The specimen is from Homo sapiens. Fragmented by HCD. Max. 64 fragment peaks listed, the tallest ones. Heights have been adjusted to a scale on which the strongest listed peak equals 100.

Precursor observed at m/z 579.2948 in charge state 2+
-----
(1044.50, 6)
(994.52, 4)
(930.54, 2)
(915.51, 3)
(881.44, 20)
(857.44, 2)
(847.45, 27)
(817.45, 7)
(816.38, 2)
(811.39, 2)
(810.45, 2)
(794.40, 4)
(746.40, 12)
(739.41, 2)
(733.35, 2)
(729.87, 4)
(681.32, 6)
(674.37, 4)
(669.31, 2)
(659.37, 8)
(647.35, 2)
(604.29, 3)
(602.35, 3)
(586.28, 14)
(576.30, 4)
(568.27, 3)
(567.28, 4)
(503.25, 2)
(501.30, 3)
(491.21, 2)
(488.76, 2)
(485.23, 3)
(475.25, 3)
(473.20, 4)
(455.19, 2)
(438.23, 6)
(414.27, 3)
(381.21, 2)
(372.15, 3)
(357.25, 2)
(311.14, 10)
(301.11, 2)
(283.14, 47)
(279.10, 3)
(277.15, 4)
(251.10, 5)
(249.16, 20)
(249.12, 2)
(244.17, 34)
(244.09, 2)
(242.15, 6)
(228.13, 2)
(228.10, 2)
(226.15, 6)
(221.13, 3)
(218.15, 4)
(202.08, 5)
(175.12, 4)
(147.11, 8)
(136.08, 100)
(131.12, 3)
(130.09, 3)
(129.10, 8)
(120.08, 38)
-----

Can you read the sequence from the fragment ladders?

The precursor, m/z 579.2948 with charge state 2+, has neutral mass 1156.575 Da.

Reading from the C-terminal end, the y series starts at water plus a proton (19.018):
y1 147.11: +128.09 = K
y2 244.17: +97.06 = P
y3 357.25: +113.08 = L/I
y4 414.27: +57.02 = G
y5 501.30: +87.03 = S
y6 602.35: +101.05 = T
y7 659.37: +57.02 = G
y8 746.40: +87.03 = S
y9 847.45: +101.05 = T
y10 994.52: +147.07 = F
Remaining mass between the last y ion and MH+: 163.06 = Y

matched_peptide = YFTSGTSGLPK; calculated_mass = 1156.576 Da. Caveat: nothing in these steps tells L from I.

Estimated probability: 99%
Fragment matches: 147.11 y1 +K, 244.17 y2 +P, 357.25 y3 +L, 414.27 y4 +G, 501.30 y5 +S, 602.35 y6 +T, 659.37 y7 +G, 746.40 y8 +S, 847.45 y9 +T, 994.52 y10 +F, 311.14 b2 +YF, 129.10 y1-H2O, 130.09 y1-NH3, 226.15 y2-H2O, 242.15 y5-H2O++, 488.76 y10-H2O++, 283.14 a2, 221.13 internal FT-CO, 249.12 internal FT, 120.08 imm. F, 136.08 imm. Y